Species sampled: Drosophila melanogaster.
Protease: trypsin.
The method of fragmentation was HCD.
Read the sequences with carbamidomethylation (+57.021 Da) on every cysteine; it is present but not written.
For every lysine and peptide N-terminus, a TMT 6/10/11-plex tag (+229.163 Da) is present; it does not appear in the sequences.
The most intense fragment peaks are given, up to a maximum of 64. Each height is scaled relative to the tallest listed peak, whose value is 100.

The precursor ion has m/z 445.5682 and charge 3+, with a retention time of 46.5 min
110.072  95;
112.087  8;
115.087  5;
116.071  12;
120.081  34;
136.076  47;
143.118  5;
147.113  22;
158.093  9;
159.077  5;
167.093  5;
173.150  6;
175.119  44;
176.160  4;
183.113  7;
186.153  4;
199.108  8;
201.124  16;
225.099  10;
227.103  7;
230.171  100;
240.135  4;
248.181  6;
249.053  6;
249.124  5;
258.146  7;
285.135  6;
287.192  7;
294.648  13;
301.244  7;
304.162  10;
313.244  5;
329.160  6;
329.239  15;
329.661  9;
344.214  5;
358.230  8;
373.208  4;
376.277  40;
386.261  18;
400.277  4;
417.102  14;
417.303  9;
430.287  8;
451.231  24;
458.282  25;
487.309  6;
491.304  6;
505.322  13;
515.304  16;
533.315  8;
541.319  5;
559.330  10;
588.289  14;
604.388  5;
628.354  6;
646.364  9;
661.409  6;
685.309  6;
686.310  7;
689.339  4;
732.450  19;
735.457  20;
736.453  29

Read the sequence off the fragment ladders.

The precursor, m/z 445.5682 with charge state 3+, has neutral mass 1333.683 Da.

From a start of water plus a proton (19.018), the y ions read from the C-terminal end:
y1 175.119: +156.101 = R
y2 304.162: +129.043 = E
y3 451.231: +147.069 = F
y4 588.289: +137.058 = H
y5 689.339: +101.050 = T
From the last y ion up to MH+: 645.35 = residues not identified by this step

b series, reading in from the N-terminus, initial value a proton (1.007):
b1 329.239: +328.232 = V with the terminal +229.16
b2 458.282: +129.043 = E
b3 559.330: +101.048 = T
b4 646.364: +87.034 = S

The assignment is VETSTHFER, and calculation gives its mass as 1333.683 Da.

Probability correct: 0.99
Assigned peaks:
immonium H: 110.072
immonium R-NH3: 112.087
immonium F: 120.081
y1-NH3: 158.093
y1: 175.119
intact tag: 230.171
y4(2+): 294.648
a1: 301.244
y2: 304.162
b1: 329.239
a2: 430.287
y3: 451.231
b2: 458.282
b3-H2O: 541.319
b3: 559.330
y4: 588.289
b4-H2O: 628.354
b4: 646.364
y5: 689.339